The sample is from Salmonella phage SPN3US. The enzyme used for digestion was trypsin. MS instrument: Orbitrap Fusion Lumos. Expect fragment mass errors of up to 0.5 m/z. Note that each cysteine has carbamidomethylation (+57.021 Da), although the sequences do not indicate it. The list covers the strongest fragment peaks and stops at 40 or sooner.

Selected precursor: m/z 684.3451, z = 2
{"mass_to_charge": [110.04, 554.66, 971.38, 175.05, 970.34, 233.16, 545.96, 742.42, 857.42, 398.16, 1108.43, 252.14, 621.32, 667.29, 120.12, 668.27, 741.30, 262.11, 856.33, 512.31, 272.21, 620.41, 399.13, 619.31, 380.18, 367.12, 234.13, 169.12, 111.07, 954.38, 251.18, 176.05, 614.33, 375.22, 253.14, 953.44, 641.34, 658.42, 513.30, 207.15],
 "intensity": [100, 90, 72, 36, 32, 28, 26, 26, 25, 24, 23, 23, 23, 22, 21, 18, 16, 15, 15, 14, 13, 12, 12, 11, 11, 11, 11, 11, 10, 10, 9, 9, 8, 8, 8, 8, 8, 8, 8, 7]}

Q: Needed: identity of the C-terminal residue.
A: R, arginine.

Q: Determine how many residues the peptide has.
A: Length: 11 residues.

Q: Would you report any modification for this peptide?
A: None to report.

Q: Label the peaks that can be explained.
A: 175.05: y1 +R, 262.11: y2 +S, 375.22: y3 +L, 741.30: y6 +TQH, 970.34: y8 +ND, 554.66: y9²⁺ +H, 398.16: b3 +FIH, 953.44: y8-NH3, 380.18: b3-H2O, 233.16: a2, 512.31: y4 or b4, 856.33: y7 or b7, 110.04: imm H

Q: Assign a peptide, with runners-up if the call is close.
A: FIHNDTQHLSR [99%]

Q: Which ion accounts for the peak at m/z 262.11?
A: Assignment for m/z 262.11: y2, i.e. the last 2 residues (SR), charge 1+.

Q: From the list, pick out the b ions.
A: b3.